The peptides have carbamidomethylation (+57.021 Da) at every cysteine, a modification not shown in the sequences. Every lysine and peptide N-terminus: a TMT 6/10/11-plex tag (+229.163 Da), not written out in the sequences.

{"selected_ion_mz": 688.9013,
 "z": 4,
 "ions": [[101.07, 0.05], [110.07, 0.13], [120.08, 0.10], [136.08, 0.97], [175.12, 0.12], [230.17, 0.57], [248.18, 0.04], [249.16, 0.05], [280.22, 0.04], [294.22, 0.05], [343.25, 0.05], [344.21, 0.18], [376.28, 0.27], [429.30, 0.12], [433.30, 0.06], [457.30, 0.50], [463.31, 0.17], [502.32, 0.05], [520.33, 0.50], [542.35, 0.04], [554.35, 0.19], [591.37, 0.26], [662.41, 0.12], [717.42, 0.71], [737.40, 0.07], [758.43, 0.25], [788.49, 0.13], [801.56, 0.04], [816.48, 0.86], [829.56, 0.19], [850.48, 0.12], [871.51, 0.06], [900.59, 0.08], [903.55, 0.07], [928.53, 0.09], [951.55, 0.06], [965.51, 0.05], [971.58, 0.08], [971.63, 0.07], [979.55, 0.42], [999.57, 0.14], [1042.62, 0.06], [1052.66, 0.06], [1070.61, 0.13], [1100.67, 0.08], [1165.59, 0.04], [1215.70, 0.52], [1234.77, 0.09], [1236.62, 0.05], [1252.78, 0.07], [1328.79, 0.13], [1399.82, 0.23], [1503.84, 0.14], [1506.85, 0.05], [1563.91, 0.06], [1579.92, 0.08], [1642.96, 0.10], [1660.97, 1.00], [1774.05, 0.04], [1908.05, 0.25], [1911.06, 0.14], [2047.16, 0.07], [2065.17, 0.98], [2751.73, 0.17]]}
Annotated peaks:
| m/z | ion |
|---|---|
| 136.08 | Y immonium |
| 230.17 | whole tag |
| 344.21 | b1 |
| 376.28 | y1 |
| 429.30 | a2 |
| 457.30 | b2 |
| 463.31 | y2 |
| 502.32 | y3-H2O |
| 520.33 | y3 |
| 542.35 | int(PSK) |
| 554.35 | b3 |
| 591.37 | y4 |
| 662.41 | y5 |
| 717.42 | b4 |
| 758.43 | int(PSKTD) |
| 788.49 | a5 |
| 816.48 | b5 |
| 871.51 | int(PSKTDL) |
| 903.55 | y8 |
| 951.55 | a6 |
| 979.55 | b6 |
| 1563.91 | y12 |
| 1642.96 | y13-H2O |
| 1660.97 | y13 |
| 1774.05 | y14 |
Possible sequences:
1) NLPYVYIPSKTDLGAAAGSK (prob. 0.99)
PTMs: only the fixed ones
Error: -0.7 ppm
Backbone bonds with an ion: 14 of 19
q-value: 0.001
Source protein: H/ACA ribonucleoprotein complex subunit 2 (NHP2, Q9NX24)
Neutral mass: 2751.576 Da
Order taken from the database: S9-D12, L13-A15

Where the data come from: Sample from Homo sapiens. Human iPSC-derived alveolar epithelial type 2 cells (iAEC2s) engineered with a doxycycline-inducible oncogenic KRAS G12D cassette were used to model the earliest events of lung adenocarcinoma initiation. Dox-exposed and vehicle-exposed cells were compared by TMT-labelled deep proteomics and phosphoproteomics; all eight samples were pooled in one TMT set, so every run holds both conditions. Sample conditions: strain: iPSC line with NKX2-1 GFP and SFTPC tdTomato reporters; material: iPSC-derived alveolar epithelial type 2 cells; genotype: doxycycline-inducible KRAS G12D in AAVS1; extract: whole proteome; tmt mix: doxycycline vs vehicle. The protease here was trypsin. The measurements were made on Q Exactive HF-X. These are deconvoluted peaks, so an ion of higher charge, the precursor included, can appear at its 1+ m/z.